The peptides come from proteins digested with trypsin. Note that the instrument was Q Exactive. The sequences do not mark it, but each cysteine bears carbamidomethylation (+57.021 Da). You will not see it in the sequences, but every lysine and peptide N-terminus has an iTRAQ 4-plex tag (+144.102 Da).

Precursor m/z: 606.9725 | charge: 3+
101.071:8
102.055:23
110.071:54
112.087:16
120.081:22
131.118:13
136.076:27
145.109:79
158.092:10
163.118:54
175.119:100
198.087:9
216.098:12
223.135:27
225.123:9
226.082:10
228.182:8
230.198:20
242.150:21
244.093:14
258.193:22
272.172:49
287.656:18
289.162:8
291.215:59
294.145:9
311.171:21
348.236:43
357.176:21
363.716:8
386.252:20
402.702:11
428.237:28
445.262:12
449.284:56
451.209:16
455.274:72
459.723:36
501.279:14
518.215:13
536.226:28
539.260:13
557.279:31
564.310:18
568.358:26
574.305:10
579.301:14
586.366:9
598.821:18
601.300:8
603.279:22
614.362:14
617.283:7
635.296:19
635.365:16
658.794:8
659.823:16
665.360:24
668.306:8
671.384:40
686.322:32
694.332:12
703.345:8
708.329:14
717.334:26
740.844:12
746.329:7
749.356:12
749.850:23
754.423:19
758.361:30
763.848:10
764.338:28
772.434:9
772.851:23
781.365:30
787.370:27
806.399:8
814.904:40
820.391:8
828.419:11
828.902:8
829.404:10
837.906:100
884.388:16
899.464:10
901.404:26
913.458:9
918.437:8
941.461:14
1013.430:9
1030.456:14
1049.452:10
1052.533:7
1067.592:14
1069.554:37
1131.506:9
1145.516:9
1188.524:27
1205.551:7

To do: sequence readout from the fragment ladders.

The 3+ precursor ion, m/z 606.9725, has neutral mass 1817.896 Da.

y ions: C-terminus first, starting mass water plus a proton (19.018):
y1 175.119: +156.101 = R
y3 445.262: +270.143 = a gap that could be N + R
y4 574.305: +129.043 = E
y5 703.345: +129.040 = E
y7 918.437: +215.092 = a gap that could be N + T, or Q + S
y 1205.551: +287.114 = a gap that could be T + W
Subtracting the last y ion from MH+: 613.35 = a gap (residues unknown)

b series, reading in from the N-terminus, initial value a proton (1.007):
b1 258.193: +257.186 = L/I with the terminal +144.10
b2 386.252: +128.059 = Q
b3 501.279: +115.027 = perhaps D
b4 614.362: +113.083 = L/I
b5 671.384: +57.022 = G
b6 772.434: +101.050 = T

Across the two ladders, b 772.434 to the complement of y 918.437: 129.04 = E

Together the steps give LQ<115.027>LGTE<215.092>EE<270.143>R, with each open stretch written as its mass. Mass does not tell L from I, so L stands for either.

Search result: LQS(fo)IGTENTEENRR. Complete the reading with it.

S(fo) weighs 115.027, for the gap of 115.027.
NT weighs 215.091, for the gap of 215.092.
NR weighs 270.144, for the gap of 270.143.
Its calculated mass is 1817.899 Da, and the precursor gives 1817.896.

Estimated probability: 90%
Fragment assignments: Q immonium = 101.07; E immonium = 102.06; R-NH3 immonium = 112.09; whole tag = 145.11; y1-NH3 = 158.09; y1 = 175.12; y3 2+ = 223.14; a1 = 230.20; b1 = 258.19; y4 2+ = 287.66; int(QS(fo)I) = 357.18; b2 = 386.25; y6 2+ = 402.70; y3-NH3 = 428.24; y3 = 445.26; y7-NH3 2+ = 451.21; y7 2+ = 459.72; b3 = 501.28; y4-NH3 = 557.28; y4 = 574.31; a4 = 586.37; precursor-NH3 3+ = 601.30; y10 2+ = 603.28; b4 = 614.36; y11 2+ = 659.82; b5 = 671.38; y5-NH3 = 686.32; y5 = 703.35; y12-H2O 2+ = 708.33; y12 2+ = 717.33; b6-H2O = 754.42; b6 = 772.43; y13-NH3 2+ = 772.85; y13 2+ = 781.37; y6-NH3 = 787.37; y7-NH3 = 901.40; y7 = 918.44; y8-NH3 = 1030.46; y9-NH3 = 1131.51; y10-NH3 = 1188.52; y10 = 1205.55